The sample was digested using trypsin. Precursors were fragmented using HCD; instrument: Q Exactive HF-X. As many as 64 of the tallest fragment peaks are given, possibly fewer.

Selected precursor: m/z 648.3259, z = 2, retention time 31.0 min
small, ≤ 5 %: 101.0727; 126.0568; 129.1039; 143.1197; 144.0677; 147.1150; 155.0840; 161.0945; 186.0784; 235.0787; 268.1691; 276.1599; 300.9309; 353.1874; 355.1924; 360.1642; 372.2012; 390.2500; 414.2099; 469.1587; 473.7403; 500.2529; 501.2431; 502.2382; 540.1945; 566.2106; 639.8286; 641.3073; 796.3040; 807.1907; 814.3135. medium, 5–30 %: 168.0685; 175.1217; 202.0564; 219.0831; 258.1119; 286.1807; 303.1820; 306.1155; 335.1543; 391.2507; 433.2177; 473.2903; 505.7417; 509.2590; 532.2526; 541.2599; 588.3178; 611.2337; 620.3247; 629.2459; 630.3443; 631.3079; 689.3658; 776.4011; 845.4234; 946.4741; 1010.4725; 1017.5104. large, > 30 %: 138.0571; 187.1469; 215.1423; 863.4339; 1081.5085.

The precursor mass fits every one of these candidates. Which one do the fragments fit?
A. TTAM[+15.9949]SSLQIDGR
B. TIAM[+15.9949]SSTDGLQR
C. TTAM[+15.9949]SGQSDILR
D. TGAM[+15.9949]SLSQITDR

Choice B (TIAM[+15.9949]SSTDGLQR). Matched b and y ion counts: 2 for A, 14 for B, 1 for C and 1 for D.

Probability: 0.99
Ions assigned:
immonium Q: 101.0727
y1+: 175.1217
a2+: 187.1469
b2+: 215.1423
int. AM[+15.9949]: 219.0831
int. M[+15.9949]S: 235.0787
b3-H2O+: 268.1691
b3+: 286.1807
y2+: 303.1820
int. AM[+15.9949]S: 306.1155
b4+: 433.2177
y4+: 473.2903
y9-CH4SO++: 473.7403
b5-H2O+: 502.2382
y9++: 505.7417
y10-CH4SO++: 509.2590
y10-H2O++: 532.2526
y10++: 541.2599
y5+: 588.3178
y6+: 689.3658
y7+: 776.4011
y8-H2O+: 845.4234
y8+: 863.4339
y9-CH4SO+: 946.4741
y9+: 1010.4725
y10-CH4SO+: 1017.5104
y10+: 1081.5085